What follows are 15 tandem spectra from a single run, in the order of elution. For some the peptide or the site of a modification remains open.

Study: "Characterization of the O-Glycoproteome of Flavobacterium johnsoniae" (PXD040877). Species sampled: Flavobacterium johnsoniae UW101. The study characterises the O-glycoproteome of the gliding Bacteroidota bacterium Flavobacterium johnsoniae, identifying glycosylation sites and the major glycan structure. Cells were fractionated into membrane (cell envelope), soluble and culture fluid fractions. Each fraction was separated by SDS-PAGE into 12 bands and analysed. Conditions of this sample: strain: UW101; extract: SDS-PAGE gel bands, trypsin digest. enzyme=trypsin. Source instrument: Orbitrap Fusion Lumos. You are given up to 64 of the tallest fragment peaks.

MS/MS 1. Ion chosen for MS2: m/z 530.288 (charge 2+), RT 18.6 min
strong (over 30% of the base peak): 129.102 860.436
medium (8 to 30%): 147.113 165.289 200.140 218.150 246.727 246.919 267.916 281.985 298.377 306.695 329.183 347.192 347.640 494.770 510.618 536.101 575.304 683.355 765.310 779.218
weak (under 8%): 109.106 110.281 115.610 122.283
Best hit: AKGEVIDEAK
Confidence in the match: 0.99
Alternatives: none found
Formula: C45H78N12O17
Cleavages seen: 6 of 9
From protein: Propionyl-CoA carboxylase (Fjoh_2546, A5FGV0)
Protein's organism: Flavobacterium johnsoniae
Fragment matches: 147.113 is y1, 218.150 is y2, 347.192 is y3, 575.304 is y5, 860.436 is y8, 494.770 is y9++, 200.140 is b2, 129.102 is y1-H2O, 329.183 is y3-H2O

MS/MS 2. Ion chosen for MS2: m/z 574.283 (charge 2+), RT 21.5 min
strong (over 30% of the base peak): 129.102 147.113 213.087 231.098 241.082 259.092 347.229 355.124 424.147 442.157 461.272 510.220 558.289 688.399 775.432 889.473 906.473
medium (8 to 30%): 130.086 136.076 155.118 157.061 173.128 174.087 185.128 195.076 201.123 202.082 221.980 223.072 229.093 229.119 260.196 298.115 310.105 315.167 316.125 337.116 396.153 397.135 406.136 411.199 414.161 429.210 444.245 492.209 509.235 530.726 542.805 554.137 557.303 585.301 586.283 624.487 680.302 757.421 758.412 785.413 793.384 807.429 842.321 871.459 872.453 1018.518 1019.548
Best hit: EENSINNSLK
Confidence in the match: 0.99
Alternatives: none found
Formula: C46H78N14O20
Cleavages seen: 8 of 9
From protein: Glutamine--tRNA ligase (Fjoh_1012, A5FL79)
Protein's organism: Flavobacterium johnsoniae
Fragment matches: 147.113 is y1, 260.196 is y2, 347.229 is y3, 461.272 is y4, 688.399 is y6, 775.432 is y7, 889.473 is y8, 1018.518 is y9, 259.092 is b2, 129.102 is y1-H2O, 130.086 is y1-NH3, 444.245 is y4-NH3, 557.303 is y5-H2O, 558.289 is y5-NH3, 757.421 is y7-H2O, 758.412 is y7-NH3, 871.459 is y8-H2O, 872.453 is y8-NH3, 241.082 is b2-H2O, 355.124 is b3-H2O, 442.157 is b4-H2O, 231.098 is a2, 173.128 is int(SI-CO), 174.087 is int(NS-CO), 201.123 is int(SI), 202.082 is int(NS), 229.093 is int(NN), 298.115 is int(NNS-H2O), 315.167 is int(NSI), 316.125 is int(NNS), 429.210 is int(NSIN)

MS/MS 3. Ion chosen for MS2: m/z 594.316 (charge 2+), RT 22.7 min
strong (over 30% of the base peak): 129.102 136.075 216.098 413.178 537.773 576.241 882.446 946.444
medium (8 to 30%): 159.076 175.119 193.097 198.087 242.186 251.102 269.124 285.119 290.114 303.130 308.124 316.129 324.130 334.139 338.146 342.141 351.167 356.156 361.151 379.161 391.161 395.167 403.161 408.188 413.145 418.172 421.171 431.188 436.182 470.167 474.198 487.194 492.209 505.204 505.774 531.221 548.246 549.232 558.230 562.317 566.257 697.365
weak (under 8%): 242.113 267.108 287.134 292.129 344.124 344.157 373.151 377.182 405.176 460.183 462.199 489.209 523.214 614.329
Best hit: IKGQM(+15.99)YYLR
Confidence in the match: 0.98
Alternatives: none found
Formula: C54H86N14O14S
Cleavages seen: 4 of 8
From protein: RagB/SusD domain protein (Fjoh_4094, A5FCG9)
Protein's organism: Flavobacterium johnsoniae
Fragment matches: 175.119 is y1, 614.329 is y4, 946.444 is y7, 537.773 is y8++, 242.186 is b2, 697.365 is y5-CH4SO, 882.446 is y7-CH4SO, 505.774 is y8-CH4SO++, 562.317 is prec-CH4SO++, 136.075 is Imm-Y

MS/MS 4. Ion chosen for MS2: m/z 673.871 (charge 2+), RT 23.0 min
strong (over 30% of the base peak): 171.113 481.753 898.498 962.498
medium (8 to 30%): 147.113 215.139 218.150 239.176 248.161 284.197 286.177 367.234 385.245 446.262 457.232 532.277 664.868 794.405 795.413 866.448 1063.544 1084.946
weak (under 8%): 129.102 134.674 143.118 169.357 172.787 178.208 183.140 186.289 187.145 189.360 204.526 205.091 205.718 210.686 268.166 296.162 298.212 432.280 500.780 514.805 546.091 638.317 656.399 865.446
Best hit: VALTPAGVSEM(+15.99)KK
Confidence in the match: 0.99
Alternatives: none found
Formula: C58H103N15O19S
Cleavages seen: 7 of 12
From protein: Alanine dehydrogenase (Fjoh_0022, A5FP13)
Protein's organism: Flavobacterium johnsoniae
Fragment matches: 147.113 is y1, 638.317 is y5, 794.405 is y7, 865.446 is y8, 962.498 is y9, 481.753 is y9++, 1063.544 is y10, 532.277 is y10++, 171.113 is b2, 284.197 is b3, 385.245 is b4, 129.102 is y1-H2O, 898.498 is y9-CH4SO, 367.234 is b4-H2O, 143.118 is a2, 664.868 is prec-H2O++, 187.145 is int(LT-CO), 215.139 is int(LT), 268.166 is int(ALT-H2O), 286.177 is int(ALT)

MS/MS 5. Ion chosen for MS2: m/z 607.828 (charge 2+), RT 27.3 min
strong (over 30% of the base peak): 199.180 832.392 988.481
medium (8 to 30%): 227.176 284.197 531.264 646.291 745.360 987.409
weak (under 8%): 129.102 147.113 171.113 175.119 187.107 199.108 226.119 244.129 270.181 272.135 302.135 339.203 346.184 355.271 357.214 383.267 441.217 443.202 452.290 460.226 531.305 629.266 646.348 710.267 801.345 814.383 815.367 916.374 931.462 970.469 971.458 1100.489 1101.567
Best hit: IIGVSVDANGNR
Confidence in the match: 0.99
Alternatives: none found
Formula: C50H87N17O18
Cleavages seen: 10 of 11
From protein: Glycine dehydrogenase (decarboxylating) (gcvP, A5FMT0)
Protein's organism: Flavobacterium johnsoniae
Fragment matches: 175.119 is y1, 346.184 is y3, 460.226 is y4, 531.264 is y5, 646.291 is y6, 745.360 is y7, 832.392 is y8, 931.462 is y9, 988.481 is y10, 1101.567 is y11, 227.176 is b2, 284.197 is b3, 383.267 is b4, 272.135 is y2-NH3, 443.202 is y4-NH3, 629.266 is y6-NH3, 814.383 is y8-H2O, 815.367 is y8-NH3, 970.469 is y10-H2O, 971.458 is y10-NH3, 452.290 is b5-H2O, 199.180 is a2, 355.271 is a4, 171.113 is int(IG), 187.107 is int(VS), 226.119 is int(GVS-H2O), 244.129 is int(GVS), 270.181 is int(IGV), 302.135 is int(SVD), 357.214 is int(IGVS)
Likely also present: IIADGSTDYMK (2+), giving 147.113 is y1, 441.217 is y3, 801.345 is y7, 916.374 is y8, 987.409 is y9, 1100.489 is y10

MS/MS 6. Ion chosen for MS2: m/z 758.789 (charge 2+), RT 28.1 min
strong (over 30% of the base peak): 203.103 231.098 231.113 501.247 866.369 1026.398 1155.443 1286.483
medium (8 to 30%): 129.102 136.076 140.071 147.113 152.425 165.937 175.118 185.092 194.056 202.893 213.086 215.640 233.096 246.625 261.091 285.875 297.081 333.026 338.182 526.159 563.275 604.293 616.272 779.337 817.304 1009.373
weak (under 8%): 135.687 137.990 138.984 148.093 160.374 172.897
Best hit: TEMEC(+57.02)SYDYYR
Confidence in the match: 0.99
Alternatives: none found
Formula: C64H89N15O24S2
Cleavages seen: 9 of 10
From protein: PKD domain containing protein (Fjoh_0603, A5FMD3)
Protein's organism: Flavobacterium johnsoniae
Fragment matches: 175.118 is y1, 338.182 is y2, 501.247 is y3, 616.272 is y4, 779.337 is y5, 866.369 is y6, 1026.398 is y7, 1155.443 is y8, 1286.483 is y9, 231.098 is b2, 1009.373 is y7-NH3, 213.086 is b2-H2O, 203.103 is a2, 233.096 is int(EM-CO), 261.091 is int(EM), 526.159 is int(C(+57.02)SYD), 136.076 is Imm-Y

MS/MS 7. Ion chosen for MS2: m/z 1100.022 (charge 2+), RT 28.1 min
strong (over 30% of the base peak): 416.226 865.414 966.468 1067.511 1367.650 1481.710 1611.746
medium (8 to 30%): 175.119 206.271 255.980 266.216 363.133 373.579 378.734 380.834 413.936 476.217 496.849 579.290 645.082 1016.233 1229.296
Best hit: ISM(+15.99)QLENSNVTTATNYPSGR
Confidence in the match: 0.90
Alternatives: none found
Formula: C90H147N27O35S
Cleavages seen: 9 of 19
From protein: Candidate beta-1,3-glucanase Glycoside hydrolase family 16 (Fjoh_4177, A5FC91)
Protein's organism: Flavobacterium johnsoniae
Fragment matches: 175.119 is y1, 416.226 is y4, 579.290 is y5, 865.414 is y8, 966.468 is y9, 1067.511 is y10, 1367.650 is y13, 1481.710 is y14, 476.217 is b4, 363.133 is int(SM(+15.99)Q)

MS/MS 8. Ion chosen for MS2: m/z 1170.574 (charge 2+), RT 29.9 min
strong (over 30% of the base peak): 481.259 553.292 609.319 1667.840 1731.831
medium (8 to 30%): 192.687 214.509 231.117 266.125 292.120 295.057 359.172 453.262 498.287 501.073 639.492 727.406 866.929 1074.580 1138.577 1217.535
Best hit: VMIHQPSGGAQGVATDM(+15.99)EINLR
Confidence in the match: 0.60
Alternatives: something unlisted (confidence 0.40)
Fragment matches: 1731.831 is y17, 231.117 is b2, 481.259 is b4, 609.319 is b5, 727.406 is y6-CH4SO, 1667.840 is y17-CH4SO, 453.262 is a4, 1138.577 is prec-CH4SO++

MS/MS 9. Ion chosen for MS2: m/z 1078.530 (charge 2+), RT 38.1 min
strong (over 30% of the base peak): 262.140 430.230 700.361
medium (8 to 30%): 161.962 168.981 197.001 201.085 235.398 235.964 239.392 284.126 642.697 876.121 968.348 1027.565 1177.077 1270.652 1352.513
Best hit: ASSYSNLYENTLIGNVPADK
Confidence in the match: 0.90
Alternatives: none found
Formula: C94H146N24O34
Cleavages seen: 5 of 19
From protein: Aminopeptidase N (Fjoh_1348, A5FK89)
Protein's organism: Flavobacterium johnsoniae
Fragment matches: 262.140 is y2, 430.230 is y4, 700.361 is y7, 1027.565 is y10, 1270.652 is y12, 284.126 is int(PAD)

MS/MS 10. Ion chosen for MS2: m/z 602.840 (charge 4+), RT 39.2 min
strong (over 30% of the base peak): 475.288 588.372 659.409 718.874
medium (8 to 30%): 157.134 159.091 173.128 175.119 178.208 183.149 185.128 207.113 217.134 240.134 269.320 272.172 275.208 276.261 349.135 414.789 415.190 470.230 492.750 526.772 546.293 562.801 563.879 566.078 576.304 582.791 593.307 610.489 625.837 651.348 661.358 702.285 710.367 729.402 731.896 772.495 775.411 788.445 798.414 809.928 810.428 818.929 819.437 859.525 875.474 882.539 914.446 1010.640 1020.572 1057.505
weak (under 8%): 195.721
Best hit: KSETENLHLVVADLSLALAEKK
Confidence in the match: 0.99
Alternatives: none found
Formula: C106H182N28O35
Cleavages seen: 12 of 21
From protein: Saccharopine dehydrogenase (NADP(+), L-lysine-forming) (Fjoh_1364, A5FK66)
Protein's organism: Flavobacterium johnsoniae
Fragment matches: 275.208 is y2, 475.288 is y4, 588.372 is y5, 659.409 is y6, 772.495 is y7, 859.525 is y8, 470.230 is b8++, 526.772 is b9++, 576.304 is b10++, 625.837 is b11++, 661.358 is b12++, 718.874 is b13++, 775.411 is b14++, 818.929 is b15++, 546.293 is b15+++, 875.474 is b16++, 710.367 is b13-NH3++, 809.928 is b15-H2O++, 810.428 is b15-NH3++, 157.134 is int(LA-CO), 185.128 is int(LA), 819.437 is b15++ iso1

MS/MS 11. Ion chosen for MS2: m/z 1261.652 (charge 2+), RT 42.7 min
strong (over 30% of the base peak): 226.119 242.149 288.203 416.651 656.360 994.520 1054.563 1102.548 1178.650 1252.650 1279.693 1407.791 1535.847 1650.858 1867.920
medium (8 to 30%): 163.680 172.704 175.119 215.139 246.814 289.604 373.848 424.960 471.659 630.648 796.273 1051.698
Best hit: ELGDKLTDDQKTAIEYALTELR
Confidence in the match: 0.90
Alternatives: none found
Formula: C109H180N28O40
Cleavages seen: 10 of 21
From protein: Chaperone protein DnaK (dnaK, A5FGL1)
Protein's organism: Flavobacterium johnsoniae
Fragment matches: 175.119 is y1, 288.203 is y2, 994.520 is y8, 1178.650 is y10, 1279.693 is y11, 1407.791 is y12, 1535.847 is y13, 1650.858 is y14, 1054.563 is y18++, 656.360 is b6, 215.139 is a2, 1252.650 is prec-H2O++

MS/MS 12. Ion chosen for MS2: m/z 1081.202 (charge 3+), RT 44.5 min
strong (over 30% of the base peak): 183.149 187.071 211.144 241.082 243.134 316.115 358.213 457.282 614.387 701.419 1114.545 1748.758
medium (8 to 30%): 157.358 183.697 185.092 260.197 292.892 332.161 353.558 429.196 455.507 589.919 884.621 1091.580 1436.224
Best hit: IEGEEPIFVPSFYGNLDDKNFESPSVALK
Confidence in the match: 0.90
Alternatives: none found
Formula: C149H221N33O48
Cleavages seen: 7 of 28
From protein: Hypothetical lipoprotein (Fjoh_1697, A5FJ97)
Protein's organism: Flavobacterium johnsoniae
Fragment matches: 260.197 is y2, 614.387 is y6, 701.419 is y7, 1091.580 is y10, 1114.545 is y20++, 243.134 is b2, 429.196 is b4, 316.115 is int(EGE), 332.161 is int(PSF), 358.213 is int(PIF), 457.282 is int(PIFV)

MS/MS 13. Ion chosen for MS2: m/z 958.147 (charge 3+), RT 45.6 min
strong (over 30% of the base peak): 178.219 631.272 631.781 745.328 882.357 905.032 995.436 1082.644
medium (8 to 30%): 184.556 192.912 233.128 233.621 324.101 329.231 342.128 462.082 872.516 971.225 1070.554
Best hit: GAWHEWDIHEIDMAVPLSPSEVLLK
Confidence in the match: 0.90
Alternatives: none found
Formula: C132H198N32O38S
Cleavages seen: 6 of 24
From protein: Glucosamine-6-phosphate deaminase (nagB, A5FB65)
Protein's organism: Flavobacterium johnsoniae
Fragment matches: 872.516 is y8, 1082.644 is y10, 882.357 is b7, 995.436 is b8, 631.272 is b10++, 745.328 is b12++

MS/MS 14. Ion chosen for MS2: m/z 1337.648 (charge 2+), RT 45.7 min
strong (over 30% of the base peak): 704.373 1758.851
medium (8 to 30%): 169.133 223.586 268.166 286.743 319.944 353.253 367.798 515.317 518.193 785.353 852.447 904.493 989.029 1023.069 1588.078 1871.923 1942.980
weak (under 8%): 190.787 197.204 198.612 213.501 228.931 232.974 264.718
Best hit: GTETM(+15.99)PVALPSC(+57.02)SYFLSIPYTPAR
Confidence in the match: 0.60
Alternatives: something unlisted (confidence 0.40)
Fragment matches: 704.373 is y6, 904.493 is y8, 1758.851 is y15, 1871.923 is y16, 1942.980 is y17, 518.193 is b5-H2O, 785.353 is b8-H2O, 852.447 is b9-CH4SO, 268.166 is int(PVA)

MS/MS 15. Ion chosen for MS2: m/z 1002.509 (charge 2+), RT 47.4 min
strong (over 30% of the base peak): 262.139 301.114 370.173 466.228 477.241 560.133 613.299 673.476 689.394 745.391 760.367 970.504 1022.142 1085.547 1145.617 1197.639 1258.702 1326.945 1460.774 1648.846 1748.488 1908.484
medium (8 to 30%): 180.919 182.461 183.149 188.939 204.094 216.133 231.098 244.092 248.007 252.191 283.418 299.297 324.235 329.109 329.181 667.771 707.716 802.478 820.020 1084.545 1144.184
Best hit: DSKTEFVINPIFFGFDK
Confidence in the match: 0.90
Alternatives: none found
Formula: C96H138N20O27
Cleavages seen: 7 of 16
From protein: Zoocin A peptidase family M23 (Fjoh_0119, A5FNQ4)
Protein's organism: Flavobacterium johnsoniae
Fragment matches: 262.139 is y2, 466.228 is y4, 613.299 is y5, 760.367 is y6, 970.504 is y8, 1084.545 is y9, 1197.639 is y10, 477.241 is y8-NH3++, 1085.547 is y9 iso1
Likely also present: DAGLSTSDIDEVILVGGSTR (2+), giving 244.092 is b3, 689.394 is y7, 802.478 is y8, 1145.617 is y11, 1258.702 is y12, 1648.846 is y16